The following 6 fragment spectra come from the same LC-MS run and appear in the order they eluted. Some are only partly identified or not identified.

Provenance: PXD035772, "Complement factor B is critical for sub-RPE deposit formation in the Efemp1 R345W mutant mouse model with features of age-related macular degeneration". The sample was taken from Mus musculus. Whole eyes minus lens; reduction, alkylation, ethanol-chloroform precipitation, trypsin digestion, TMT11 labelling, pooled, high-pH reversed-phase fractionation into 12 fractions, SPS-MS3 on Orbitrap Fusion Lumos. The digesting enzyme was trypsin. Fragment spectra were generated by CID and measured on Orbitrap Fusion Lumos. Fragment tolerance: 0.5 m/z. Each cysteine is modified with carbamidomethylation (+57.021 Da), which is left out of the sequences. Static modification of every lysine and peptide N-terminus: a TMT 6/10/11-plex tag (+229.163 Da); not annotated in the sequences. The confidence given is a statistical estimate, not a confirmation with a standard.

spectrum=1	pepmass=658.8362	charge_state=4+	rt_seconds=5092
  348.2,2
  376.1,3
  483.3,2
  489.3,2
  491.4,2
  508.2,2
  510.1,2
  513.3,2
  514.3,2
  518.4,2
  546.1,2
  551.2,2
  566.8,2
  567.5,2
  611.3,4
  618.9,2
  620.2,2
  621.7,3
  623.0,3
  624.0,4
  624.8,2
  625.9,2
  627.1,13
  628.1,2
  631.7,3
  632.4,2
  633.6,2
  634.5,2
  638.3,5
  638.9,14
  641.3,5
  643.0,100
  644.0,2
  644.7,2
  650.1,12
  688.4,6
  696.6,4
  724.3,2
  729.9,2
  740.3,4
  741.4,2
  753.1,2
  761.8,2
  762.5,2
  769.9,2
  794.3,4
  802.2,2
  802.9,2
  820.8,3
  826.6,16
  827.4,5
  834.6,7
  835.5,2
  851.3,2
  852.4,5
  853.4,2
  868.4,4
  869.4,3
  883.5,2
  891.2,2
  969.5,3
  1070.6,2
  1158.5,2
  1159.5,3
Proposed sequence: KM[+15.9949]EGDLNEMEIQLNHSNR
Confidence: more likely than not
Alternative assignments: KMEGDLNEM[+31.9898]EIQLNHANR [less likely]
Assigned peaks for the leading candidate:
- 376.1: y3
- 627.1: y5
- 740.3: y6
- 868.4: y7
- 826.6: b10++
- 628.1: y5 13C
- 741.4: y6 13C

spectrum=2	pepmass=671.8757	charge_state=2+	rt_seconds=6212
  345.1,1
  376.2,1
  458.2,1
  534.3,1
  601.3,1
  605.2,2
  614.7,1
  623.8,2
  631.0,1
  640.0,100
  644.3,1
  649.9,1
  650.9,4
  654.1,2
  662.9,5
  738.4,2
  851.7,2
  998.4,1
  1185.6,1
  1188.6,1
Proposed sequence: DLM[+15.9949]GFGTK
Confidence: highly likely
PTMs: oxidation on M3
Assigned peaks:
- 376.2: y1
- 534.3: y3
- 345.1: b1
- 458.2: b2
- 662.9: p-H2O++

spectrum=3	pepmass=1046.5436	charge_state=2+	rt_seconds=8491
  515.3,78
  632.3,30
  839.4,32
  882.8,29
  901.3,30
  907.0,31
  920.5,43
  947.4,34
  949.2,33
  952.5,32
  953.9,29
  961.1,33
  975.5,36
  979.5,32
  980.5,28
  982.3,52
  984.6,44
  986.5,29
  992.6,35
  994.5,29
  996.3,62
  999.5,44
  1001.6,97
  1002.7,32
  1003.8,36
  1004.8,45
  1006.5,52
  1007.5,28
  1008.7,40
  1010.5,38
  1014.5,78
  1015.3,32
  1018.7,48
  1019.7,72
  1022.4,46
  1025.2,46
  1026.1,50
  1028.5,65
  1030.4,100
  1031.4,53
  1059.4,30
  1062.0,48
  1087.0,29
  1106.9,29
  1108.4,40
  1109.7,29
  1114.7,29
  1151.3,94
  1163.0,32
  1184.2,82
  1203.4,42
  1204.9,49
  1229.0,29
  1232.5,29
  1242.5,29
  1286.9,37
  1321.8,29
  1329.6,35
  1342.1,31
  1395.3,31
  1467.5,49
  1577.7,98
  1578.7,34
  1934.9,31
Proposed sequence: VADTFSEEYTGSSLK
Confidence: about even
Assigned peaks:
- 984.6: y7
- 1242.5: y9
- 1329.6: y10
- 1577.7: y12
- 882.8: y14++
- 515.3: b3
- 979.5: b7
- 1108.4: b8
- 1578.7: y12 13C

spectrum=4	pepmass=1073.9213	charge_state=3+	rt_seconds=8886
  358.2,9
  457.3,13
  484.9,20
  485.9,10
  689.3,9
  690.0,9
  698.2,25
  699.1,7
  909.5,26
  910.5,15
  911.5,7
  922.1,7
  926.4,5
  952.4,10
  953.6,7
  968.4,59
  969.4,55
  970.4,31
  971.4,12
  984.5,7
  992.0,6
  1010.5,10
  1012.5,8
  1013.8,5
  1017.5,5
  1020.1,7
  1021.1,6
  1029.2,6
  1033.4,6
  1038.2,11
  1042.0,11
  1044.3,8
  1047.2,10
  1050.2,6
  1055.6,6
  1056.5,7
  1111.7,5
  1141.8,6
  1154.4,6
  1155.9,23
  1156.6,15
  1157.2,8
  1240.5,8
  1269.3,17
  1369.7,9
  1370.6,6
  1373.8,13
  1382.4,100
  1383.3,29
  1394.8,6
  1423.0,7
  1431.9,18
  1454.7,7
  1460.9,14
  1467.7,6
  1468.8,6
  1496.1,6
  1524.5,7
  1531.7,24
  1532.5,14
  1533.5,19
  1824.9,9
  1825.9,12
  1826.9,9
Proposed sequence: QVPEGGSQVQEVLEDQKPVSYSK with an M+1 precursor
Confidence: about even
Alternative assignments: QVPEGGSQVQ[+0.9840]EVLEDQKPVSYSK [less likely]
Assigned peaks for the leading candidate:
- 909.5: y6
- 1394.8: y8
- 698.2: y8++
- 926.4: y12++
- 1240.5: y18++
- 358.2: b1
- 457.3: b2
- 1012.5: b8
- 1111.7: b9
- 1467.7: b12
- 1824.9: b15
- 1155.9: b17++
- 968.4: b16-H2O++
- 1369.7: b21-H2O++
- 984.5: a8
- 910.5: y6 13C
- 1468.8: b12 13C
- 1825.9: b15 13C

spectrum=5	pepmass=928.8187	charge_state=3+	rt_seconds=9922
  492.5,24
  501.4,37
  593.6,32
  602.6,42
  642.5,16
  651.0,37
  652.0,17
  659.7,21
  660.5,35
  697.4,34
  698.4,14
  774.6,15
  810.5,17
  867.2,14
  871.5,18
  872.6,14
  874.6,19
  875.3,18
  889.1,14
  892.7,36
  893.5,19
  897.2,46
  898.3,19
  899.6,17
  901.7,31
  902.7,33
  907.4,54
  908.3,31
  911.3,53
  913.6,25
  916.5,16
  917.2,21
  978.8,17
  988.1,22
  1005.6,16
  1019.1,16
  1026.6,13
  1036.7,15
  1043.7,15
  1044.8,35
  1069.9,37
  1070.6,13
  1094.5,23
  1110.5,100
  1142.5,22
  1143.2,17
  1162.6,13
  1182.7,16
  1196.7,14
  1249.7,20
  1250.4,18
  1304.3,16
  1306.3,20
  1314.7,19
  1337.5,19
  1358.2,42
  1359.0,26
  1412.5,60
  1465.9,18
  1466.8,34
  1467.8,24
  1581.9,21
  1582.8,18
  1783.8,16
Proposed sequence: no confident match

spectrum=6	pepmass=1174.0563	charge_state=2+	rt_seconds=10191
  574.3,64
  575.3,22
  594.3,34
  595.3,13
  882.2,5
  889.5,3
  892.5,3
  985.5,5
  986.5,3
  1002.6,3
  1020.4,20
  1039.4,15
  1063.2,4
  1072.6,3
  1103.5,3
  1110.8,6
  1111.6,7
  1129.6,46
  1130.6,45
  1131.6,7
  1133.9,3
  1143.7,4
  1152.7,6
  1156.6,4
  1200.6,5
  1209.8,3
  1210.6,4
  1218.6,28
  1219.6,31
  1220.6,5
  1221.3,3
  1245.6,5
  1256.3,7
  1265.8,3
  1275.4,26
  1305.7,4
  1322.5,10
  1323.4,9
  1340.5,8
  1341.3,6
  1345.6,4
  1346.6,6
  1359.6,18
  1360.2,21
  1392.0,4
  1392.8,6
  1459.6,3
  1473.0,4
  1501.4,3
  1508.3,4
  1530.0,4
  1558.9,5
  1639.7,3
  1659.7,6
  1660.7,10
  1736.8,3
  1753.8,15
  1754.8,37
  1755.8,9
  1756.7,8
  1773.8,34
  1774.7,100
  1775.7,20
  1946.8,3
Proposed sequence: ATGDPW[+31.9898]LTDGSYLDGSGFAR
Confidence: about even
Assigned peaks:
- 594.3: y6
- 985.5: y9
- 1072.6: y10
- 1129.6: y11
- 1345.6: y13
- 1773.8: y16
- 574.3: b4
- 889.5: b6
- 1002.6: b7
- 1103.5: b8
- 1218.6: b9
- 1753.8: b14
- 1111.6: y11-H2O
- 1659.7: y15-NH3
- 1200.6: b9-H2O
- 1736.8: b14-NH3
- 575.3: b4 13C
- 595.3: y6 13C
- 986.5: y9 13C